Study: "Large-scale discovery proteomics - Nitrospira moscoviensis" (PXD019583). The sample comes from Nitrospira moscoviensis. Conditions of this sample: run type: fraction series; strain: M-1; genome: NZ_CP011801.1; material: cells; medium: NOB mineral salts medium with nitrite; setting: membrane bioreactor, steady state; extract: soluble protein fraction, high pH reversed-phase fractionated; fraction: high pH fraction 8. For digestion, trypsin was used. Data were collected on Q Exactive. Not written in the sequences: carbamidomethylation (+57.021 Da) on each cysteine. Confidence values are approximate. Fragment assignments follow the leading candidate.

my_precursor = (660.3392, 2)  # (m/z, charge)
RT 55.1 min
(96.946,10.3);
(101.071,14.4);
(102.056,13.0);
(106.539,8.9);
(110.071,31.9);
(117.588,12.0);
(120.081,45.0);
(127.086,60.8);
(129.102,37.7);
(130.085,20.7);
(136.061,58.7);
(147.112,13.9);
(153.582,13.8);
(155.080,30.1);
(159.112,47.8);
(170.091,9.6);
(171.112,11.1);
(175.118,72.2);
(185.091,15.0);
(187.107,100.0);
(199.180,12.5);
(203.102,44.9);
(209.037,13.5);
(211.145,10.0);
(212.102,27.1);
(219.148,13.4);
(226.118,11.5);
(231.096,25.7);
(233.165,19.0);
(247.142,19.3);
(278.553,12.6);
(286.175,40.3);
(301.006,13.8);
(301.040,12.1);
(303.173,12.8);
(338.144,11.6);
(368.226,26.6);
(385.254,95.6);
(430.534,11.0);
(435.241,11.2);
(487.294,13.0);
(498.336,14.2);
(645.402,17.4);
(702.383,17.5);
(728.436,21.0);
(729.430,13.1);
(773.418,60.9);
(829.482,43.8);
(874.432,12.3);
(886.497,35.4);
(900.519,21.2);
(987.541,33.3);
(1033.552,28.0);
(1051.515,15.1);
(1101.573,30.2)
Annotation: imm F (120.081), a2 (127.086), b2 (155.080), y1 (175.118), b4-H2O (338.144), y3-NH3 (368.226), y3 (385.254), y4 (498.336), y5 (645.402), y6-CH4SO (728.436), y7-CH4SO (829.482), y8-CH4SO (900.519)
Best candidate: GPNSATM(ox)FIPLR, 90%
PTMs: oxidation on M7
Chemical formula: C58H94N16O17S
Calculated mass: 1318.6704 Da
Precursor mass error: -4.9 ppm
Intensity explained: 32%
Bonds covered: 5 of 11
Protein match: Multidrug efflux system protein (NITMOv2_0025, A0A0K2G6J6)
Position in protein: 619-630
Taxon: Nitrospira moscoviensis
Order taken from the database: G1-P2, N3-M7, P10-L11
Likely co-fragmented peptide: SVVFIANTAIQR, charge 2, m/z 659.87; its peaks: b2 (187.107), b3 (286.175), y2 (303.173), y4 (487.294), y6 (702.383), y7 (773.418)